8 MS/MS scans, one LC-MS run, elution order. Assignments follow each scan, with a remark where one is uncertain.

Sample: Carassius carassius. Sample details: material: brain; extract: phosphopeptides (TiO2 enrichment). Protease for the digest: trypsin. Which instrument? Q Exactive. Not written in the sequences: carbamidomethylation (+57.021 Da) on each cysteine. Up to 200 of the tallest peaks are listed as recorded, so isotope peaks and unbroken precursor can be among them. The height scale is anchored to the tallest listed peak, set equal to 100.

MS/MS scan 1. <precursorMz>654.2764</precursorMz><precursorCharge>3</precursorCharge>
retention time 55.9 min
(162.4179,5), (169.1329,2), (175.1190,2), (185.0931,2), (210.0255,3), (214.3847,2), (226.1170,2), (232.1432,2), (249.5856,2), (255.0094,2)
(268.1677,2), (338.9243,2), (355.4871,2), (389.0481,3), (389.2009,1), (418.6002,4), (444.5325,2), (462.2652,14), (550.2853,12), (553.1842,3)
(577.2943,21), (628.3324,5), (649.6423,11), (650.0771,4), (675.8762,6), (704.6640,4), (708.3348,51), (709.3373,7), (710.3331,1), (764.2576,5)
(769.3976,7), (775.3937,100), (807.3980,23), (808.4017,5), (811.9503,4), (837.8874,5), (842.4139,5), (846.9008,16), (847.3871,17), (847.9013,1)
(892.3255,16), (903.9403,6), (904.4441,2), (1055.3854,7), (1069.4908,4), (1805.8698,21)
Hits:
#1 KS(ph)SS(ph)TIQYMPQTNSTK (very low, 25%)
#2 KSS(ph)S(ph)TIQYMPQTNSTK (very low, 15%)
#3 KS(ph)S(ph)STIQYMPQTNSTK (very low, 15%)
#4 KSSS(ph)T(ph)IQYMPQTNSTK (very low, 15%)
#5 something else (very low, 30%)
The doubt is over which residue is modified.
Matched peaks, assuming the first: y(5) at 550.2853, y(7) at 775.3937, y(9) at 1069.4908, b(6) at 764.2576, b(7) at 892.3255, b(8) at 1055.3854
Likely also present: EFHHHKDKLNEYNIVMDTVSR, 4+, precursor 653.82. Ions: y(1) at 175.1190, y(4) at 462.2652, y(5) at 577.2943, y(6) at 708.3348, y(7) at 807.3980, b(14) at 1805.8698

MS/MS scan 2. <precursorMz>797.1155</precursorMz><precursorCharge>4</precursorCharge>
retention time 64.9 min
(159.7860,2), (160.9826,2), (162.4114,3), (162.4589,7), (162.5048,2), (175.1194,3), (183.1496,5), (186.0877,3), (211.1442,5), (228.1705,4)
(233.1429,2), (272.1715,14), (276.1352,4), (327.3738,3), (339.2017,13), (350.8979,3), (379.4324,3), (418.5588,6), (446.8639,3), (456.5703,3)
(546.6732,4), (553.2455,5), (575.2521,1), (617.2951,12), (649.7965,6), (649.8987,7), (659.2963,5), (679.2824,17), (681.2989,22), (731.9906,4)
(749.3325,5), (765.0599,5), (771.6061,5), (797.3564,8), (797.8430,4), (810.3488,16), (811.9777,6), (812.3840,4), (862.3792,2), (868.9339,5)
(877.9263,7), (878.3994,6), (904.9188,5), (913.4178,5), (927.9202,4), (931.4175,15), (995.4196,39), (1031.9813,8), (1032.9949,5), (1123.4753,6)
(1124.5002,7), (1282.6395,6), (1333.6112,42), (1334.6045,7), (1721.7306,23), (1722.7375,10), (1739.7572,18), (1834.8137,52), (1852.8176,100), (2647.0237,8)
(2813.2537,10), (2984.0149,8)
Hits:
#1 KM(ox)S(ph)FEGAEGRPAPPTSLPLQGQEGM(ox)SSQR (fairly high, 90%)
Mass error: +0.3 ppm
Residues the ladder does not order: K1-M2, S3-A12, P13-S16, P18-L19, G21-Q22, G24-Q28
Matched peaks: y(1) at 175.1194, y(6) at 681.2989, y(7) at 810.3488, y(9) at 995.4196, y(10) at 1123.4753, y(12) at 1333.6112, b(2) at 276.1352, b(12)++ at 679.2824, b(16) at 1739.7572, b(17) at 1852.8176, b(19)++ at 1031.9813, y(6)-CH4SO at 617.2951, y(9)-CH4SO at 931.4175, y(10)-H2O++ at 553.2455, b(7)-H3PO4 at 749.3325, b(16)-H2O at 1721.7306, b(17)-H2O at 1834.8137, b(17)-H3PO4++ at 877.9263, int(LP-CO) at 183.1496, int(QG) at 186.0877, int(LP) at 211.1442, int(PLQ) at 339.2017, y(12) isotope at 1334.6045, b(16)-H2O isotope at 1722.7375

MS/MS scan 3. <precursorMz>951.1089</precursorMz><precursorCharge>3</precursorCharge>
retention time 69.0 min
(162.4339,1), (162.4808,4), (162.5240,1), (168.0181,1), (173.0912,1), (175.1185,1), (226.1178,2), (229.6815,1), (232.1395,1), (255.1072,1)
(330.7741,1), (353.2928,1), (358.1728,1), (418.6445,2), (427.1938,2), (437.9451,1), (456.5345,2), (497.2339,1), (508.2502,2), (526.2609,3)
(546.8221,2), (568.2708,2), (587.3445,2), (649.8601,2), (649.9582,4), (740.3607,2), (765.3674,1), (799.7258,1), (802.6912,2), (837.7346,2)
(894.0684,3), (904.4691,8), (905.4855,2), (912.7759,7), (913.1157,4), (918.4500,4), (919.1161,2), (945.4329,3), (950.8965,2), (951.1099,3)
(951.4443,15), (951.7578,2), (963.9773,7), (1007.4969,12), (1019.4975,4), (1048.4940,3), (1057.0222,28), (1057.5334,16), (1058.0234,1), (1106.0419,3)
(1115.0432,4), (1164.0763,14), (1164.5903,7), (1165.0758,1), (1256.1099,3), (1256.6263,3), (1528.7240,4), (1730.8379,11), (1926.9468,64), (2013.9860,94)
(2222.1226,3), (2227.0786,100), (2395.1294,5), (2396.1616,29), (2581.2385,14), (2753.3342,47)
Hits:
#1 ATANS(ph)VDVSPVTTHRTDDSTEGILER (high, 99%)
Mass error: +0.6 ppm
Residues the ladder does not order: A1-T2, A3-N4, V6-D7, P10-V11, H14-D17, S19-E21, G22-E25
Matched peaks: y(1) at 175.1185, y(5) at 587.3445, y(8) at 904.4691, y(9) at 1019.4975, y(13) at 1528.7240, y(15) at 1730.8379, y(17) at 1926.9468, y(17)++ at 963.9773, y(18) at 2013.9860, y(18)++ at 1007.4969, y(19)++ at 1057.0222, y(21)++ at 1164.0763, b(2) at 173.0912, b(4) at 358.1728, y(19)-NH3++ at 1048.4940, y(20)-NH3++ at 1106.0419, y(22)-H3PO4 at 2396.1616, y(24)-H3PO4 at 2581.2385, b(3)-H2O at 226.1178, b(5)-H3PO4 at 427.1938, b(6)-H3PO4 at 526.2609, b(8)-H3PO4 at 740.3607, parent-H3PO4+++ at 918.4500, parent-NH3+++ at 945.4329, parent+++ at 951.1099

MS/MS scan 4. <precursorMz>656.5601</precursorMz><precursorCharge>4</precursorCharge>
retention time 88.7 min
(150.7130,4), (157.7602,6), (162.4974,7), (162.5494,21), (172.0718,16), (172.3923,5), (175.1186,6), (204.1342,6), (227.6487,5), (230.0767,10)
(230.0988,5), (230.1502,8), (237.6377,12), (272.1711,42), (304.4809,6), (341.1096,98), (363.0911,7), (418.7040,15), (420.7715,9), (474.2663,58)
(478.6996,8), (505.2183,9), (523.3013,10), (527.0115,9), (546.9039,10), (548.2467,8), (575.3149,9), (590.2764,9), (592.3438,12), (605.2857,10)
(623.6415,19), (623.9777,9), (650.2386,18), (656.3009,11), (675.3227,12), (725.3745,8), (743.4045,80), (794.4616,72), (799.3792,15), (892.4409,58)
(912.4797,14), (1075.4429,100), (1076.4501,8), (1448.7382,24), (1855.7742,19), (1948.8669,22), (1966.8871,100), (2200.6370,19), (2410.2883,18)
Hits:
#1 GNYDGPVHDVIS(ph)MTKSVPATPTTR (low, 45%)
#2 GNYDGPVHDVISMTKS(ph)VPATPTTR (very low, 20%)
#3 GNYDGPVHDVISMT(ph)KSVPATPTTR (very low, 10%)
#4 GNY(ph)DGPVHDVISMTKSVPATPTTR (very low, 10%)
The doubt is over which residue is modified.
Matched peaks, assuming the first: y(1) at 175.1186, y(4) at 474.2663, y(4)++ at 237.6377, y(5) at 575.3149, y(7) at 743.4045, y(16)++ at 892.4409, b(2) at 172.0718, y(9)-NH3 at 912.4797

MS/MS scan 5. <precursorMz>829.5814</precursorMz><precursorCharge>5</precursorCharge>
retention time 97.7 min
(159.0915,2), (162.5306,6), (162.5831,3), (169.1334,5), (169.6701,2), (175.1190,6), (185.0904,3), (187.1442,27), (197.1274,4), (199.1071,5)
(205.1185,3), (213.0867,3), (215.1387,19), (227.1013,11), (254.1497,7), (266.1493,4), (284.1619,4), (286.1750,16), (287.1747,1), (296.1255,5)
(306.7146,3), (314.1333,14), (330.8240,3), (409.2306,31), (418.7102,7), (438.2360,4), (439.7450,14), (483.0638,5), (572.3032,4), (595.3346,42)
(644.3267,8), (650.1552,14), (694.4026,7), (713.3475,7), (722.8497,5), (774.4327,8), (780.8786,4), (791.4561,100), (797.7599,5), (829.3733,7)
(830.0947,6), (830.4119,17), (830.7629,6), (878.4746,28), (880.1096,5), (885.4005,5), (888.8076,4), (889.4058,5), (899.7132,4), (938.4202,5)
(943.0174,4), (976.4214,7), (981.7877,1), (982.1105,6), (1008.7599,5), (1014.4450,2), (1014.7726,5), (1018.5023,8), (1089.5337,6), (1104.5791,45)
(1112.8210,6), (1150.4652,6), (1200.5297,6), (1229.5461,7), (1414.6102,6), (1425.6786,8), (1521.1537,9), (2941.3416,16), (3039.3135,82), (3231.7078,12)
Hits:
#1 TLAIELLDKANNPDHSTHS(ph)DAEEDDIDPESPVSVPHR (low, 40%)
#2 TLAIELLDKANNPDHS(ph)THSDAEEDDIDPESPVSVPHR (very low, 30%)
#3 TLAIELLDKANNPDHST(ph)HSDAEEDDIDPESPVSVPHR (very low, 20%)
The doubt is over which residue is modified.
Matched peaks, assuming the first: y(1) at 175.1190, y(3) at 409.2306, y(3)++ at 205.1185, y(5) at 595.3346, y(6) at 694.4026, y(7) at 791.4561, y(8) at 878.4746, y(8)++ at 439.7450, y(10) at 1104.5791, b(2) at 215.1387, b(3) at 286.1750, b(19)+++ at 713.3475, b(24)+++ at 899.7132, y(7)-NH3 at 774.4327, b(2)-H2O at 197.1274, a(2) at 187.1442, int(SP) at 185.0904, int(PE-CO) at 199.1071, int(PD) at 213.0867, int(PE) at 227.1013, int(SPV-H2O) at 266.1493, int(SPV) at 284.1619, int(PES-H2O) at 296.1255, int(PES) at 314.1333

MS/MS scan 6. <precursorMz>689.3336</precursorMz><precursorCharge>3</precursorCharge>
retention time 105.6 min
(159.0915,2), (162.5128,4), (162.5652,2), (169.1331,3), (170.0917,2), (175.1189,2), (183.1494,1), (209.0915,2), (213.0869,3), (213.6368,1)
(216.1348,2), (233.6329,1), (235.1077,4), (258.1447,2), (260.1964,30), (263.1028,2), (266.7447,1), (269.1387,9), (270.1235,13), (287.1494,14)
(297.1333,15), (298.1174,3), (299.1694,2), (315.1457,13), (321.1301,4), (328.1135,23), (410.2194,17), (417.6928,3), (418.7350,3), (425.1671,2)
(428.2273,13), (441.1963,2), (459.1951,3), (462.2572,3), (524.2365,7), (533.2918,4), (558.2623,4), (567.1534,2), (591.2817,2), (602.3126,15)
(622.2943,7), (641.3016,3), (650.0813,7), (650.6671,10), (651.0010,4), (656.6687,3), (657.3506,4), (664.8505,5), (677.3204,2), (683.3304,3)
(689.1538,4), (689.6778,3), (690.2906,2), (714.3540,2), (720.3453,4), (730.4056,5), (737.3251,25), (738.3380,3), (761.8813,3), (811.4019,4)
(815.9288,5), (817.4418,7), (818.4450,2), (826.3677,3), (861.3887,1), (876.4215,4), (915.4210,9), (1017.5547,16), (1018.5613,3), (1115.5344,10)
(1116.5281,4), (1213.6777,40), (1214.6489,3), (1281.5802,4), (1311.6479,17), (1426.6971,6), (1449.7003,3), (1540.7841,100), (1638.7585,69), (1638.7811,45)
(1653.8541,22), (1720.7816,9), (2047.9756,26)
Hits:
#1 QWLPDDPVSLSKS(ph)ASDIK (fairly high, 95%)
Mass error: +1.0 ppm
Residues the ladder does not order: Q1-W2, P4-D5, P7-V8, S9-L10, S11-S13, S15-D16, I17-K18
Matched peaks: y(2) at 260.1964, y(4) at 462.2572, y(5) at 533.2918, y(8) at 915.4210, y(10) at 1115.5344, y(10)++ at 558.2623, y(12) at 1311.6479, y(13) at 1426.6971, y(15) at 1638.7585, y(16)++ at 876.4215, b(2) at 315.1457, b(3) at 428.2273, y(5)-H2O++ at 258.1447, y(6)-H3PO4 at 602.3126, y(7)-H3PO4 at 730.4056, y(8)-H3PO4 at 817.4418, y(10)-H3PO4 at 1017.5547, y(12)-H3PO4 at 1213.6777, y(13)-H3PO4++ at 664.8505, y(15)-H3PO4 at 1540.7841, y(16)-H3PO4 at 1653.8541, b(2)-H2O at 297.1333, b(2)-NH3 at 298.1174, b(3)-H2O at 410.2194, b(5)-H2O at 622.2943, b(6)-H2O at 737.3251, a(2) at 287.1494, parent-H3PO4+++ at 656.6687, parent-H2O+++ at 683.3304, int(PD) at 213.0869, int(SK) at 216.1348, int(PDD) at 328.1135, int(PDDP) at 425.1671, int(LPDD) at 441.1963, int(PDDPV) at 524.2365, imm W at 159.0915, y(8)-H3PO4 isotope at 818.4450, y(10)-H3PO4 isotope at 1018.5613, y(10) isotope at 1116.5281

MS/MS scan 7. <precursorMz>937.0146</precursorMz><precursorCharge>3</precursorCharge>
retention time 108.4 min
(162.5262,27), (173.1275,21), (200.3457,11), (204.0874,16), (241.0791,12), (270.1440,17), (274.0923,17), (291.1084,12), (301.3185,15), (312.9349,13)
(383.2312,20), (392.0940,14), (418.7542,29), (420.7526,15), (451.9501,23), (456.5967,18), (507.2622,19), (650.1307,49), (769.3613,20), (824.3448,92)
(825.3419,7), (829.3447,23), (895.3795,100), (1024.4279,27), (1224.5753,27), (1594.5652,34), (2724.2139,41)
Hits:
#1 S(ph)LSITQDQEYES(ph)DEEASDDLSCK (very low, 25%)
#2 SLS(ph)ITQDQEYES(ph)DEEASDDLSCK (very low, 20%)
#3 S(ph)LSITQDQEY(ph)ESDEEASDDLSCK (very low, 5%)
#4 S(ph)LSIT(ph)QDQEYESDEEASDDLSCK (very low, 5%)
#5 something else (low, 45%)
The doubt is over which residue is modified.
Matched peaks, assuming the first: y(4) at 507.2622, y(7) at 824.3448, y(8) at 895.3795, y(9) at 1024.4279, b(3)-H3PO4 at 270.1440, b(4)-H3PO4 at 383.2312, y(7) isotope at 825.3419

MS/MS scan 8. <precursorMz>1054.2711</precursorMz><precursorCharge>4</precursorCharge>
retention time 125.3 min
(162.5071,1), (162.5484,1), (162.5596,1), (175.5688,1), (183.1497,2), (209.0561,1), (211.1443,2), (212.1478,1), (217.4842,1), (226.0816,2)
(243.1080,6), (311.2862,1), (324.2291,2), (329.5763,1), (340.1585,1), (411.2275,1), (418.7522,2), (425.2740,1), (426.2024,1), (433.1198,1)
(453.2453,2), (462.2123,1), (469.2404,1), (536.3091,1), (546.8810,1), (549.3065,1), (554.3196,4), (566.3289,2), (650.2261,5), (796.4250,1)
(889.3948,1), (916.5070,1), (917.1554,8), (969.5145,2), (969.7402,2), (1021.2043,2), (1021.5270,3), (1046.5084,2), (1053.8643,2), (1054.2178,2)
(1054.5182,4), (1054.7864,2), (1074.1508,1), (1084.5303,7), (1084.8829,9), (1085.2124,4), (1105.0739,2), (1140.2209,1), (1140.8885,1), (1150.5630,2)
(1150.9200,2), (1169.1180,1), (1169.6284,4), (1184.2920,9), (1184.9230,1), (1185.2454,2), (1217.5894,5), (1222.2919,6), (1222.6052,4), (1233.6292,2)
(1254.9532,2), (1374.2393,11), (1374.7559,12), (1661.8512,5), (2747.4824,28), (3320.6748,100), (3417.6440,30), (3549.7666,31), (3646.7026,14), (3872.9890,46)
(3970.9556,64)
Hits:
#1 NQPLITEPS(ph)YEDPALEKKETEVEEAAAIIAQRPSNPR (fairly high, 85%)
#2 something else (very low, 15%)
Mass error: -0.6 ppm
Residues the ladder does not order: N1-Q2, T6-E7, P8-D12, P13-L15, K18-R37
Matched peaks: y(20)++ at 1105.0739, y(21)++ at 1169.1180, y(22)++ at 1233.6292, y(25) at 2747.4824, y(25)++ at 1374.2393, y(25)+++ at 916.5070, y(30)+++ at 1140.2209, b(2) at 243.1080, b(3) at 340.1585, b(4) at 453.2453, b(5) at 566.3289, b(7) at 796.4250, y(30)-H3PO4 at 3320.6748, b(2)-NH3 at 226.0816, b(5)-NH3 at 549.3065, int(PLI) at 324.2291, int(PLIT) at 425.2740, int(PLITE) at 554.3196